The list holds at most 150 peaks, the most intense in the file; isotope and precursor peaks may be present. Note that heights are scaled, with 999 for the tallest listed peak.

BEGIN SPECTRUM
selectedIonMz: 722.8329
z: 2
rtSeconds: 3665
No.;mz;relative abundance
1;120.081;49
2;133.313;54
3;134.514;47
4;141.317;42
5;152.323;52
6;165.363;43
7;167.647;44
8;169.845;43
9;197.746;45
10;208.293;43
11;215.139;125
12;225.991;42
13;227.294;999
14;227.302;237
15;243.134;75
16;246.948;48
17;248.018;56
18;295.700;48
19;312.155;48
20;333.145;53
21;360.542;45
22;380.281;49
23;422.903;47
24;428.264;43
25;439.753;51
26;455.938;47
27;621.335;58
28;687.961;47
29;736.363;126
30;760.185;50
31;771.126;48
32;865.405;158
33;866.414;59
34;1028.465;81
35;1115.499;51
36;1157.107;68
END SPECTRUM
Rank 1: ELSSYEDFLDAR (confidence 99%)
Mods: none
Calculated monoisotopic mass: 1443.6518 Da
Precursor error: -0.4 ppm
Matched intensity: 26%
Bond coverage: 6 of 11
Observed mass: 1443.651 Da
Order not shown by the fragments: E1-L2, F8-R12
Assigned peaks: 621.335 [y(5)]; 736.363 [y(6)]; 865.405 [y(7)]; 1028.465 [y(8)]; 1115.499 [y(9)]; 243.134 [b(2)]; 312.155 [b(3)-H2O]; 215.139 [a(2)]; 120.081 [Imm-F]; 866.414 [y(7) iso1]

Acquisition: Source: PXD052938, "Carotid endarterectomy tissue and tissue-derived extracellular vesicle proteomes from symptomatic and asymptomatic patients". The origin of the sample is Homo sapiens. The sample was digested using trypsin. The instrument was Orbitrap Exploris 480, and the fragmentation method was HCD.